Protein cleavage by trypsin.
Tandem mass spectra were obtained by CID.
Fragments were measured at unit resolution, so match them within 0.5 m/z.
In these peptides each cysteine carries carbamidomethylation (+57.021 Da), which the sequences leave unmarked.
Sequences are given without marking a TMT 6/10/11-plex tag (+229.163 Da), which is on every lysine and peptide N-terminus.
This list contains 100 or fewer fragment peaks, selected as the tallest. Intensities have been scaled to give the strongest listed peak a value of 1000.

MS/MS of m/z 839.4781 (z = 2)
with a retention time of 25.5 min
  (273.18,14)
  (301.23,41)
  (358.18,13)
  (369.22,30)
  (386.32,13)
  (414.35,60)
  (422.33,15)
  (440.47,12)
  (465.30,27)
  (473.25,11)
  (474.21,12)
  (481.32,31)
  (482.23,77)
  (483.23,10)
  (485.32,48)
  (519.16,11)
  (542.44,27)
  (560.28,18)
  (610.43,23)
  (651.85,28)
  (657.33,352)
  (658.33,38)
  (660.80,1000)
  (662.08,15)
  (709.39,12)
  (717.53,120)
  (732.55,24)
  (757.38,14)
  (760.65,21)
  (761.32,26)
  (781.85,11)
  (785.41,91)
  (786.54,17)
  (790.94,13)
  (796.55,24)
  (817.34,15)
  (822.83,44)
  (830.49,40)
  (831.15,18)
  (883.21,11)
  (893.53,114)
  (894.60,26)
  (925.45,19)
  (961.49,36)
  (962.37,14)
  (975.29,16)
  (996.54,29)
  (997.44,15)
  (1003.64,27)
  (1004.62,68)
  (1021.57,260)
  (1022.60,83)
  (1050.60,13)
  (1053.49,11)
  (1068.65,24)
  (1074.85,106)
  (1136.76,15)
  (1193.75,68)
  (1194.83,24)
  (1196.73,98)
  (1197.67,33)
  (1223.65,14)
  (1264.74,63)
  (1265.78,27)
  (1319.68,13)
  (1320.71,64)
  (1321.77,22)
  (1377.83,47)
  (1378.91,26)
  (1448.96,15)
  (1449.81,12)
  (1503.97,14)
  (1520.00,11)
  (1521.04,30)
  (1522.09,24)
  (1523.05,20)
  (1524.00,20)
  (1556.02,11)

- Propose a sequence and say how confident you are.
  ALAGDQPSVQPPLR
Confidence: 0.99
Next best: none in contention

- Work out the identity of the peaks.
  y4 = 482.23; y5 = 610.43; y7 = 796.55; y8 = 893.53; y9 = 1021.57; y11 = 1193.75; y12 = 1264.74; y13 = 1377.83; b1 = 301.23; b2 = 414.35; b3 = 485.32; b4 = 542.44; b5 = 657.33; b6 = 785.41; b9 = 1068.65; b10 = 1196.73; y4-NH3 = 465.30; y9-H2O = 1003.64; y9-NH3 = 1004.62; prec-H2O^2 = 830.49; y4 isotope = 483.23; b5 isotope = 658.33; b6 isotope = 786.54; y8 isotope = 894.60; y9 isotope = 1022.60; y11 isotope = 1194.83; b10 isotope = 1197.67; y13 isotope = 1378.91

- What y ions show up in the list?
  y4, y5, y7, y8, y9, y11, y12 and y13.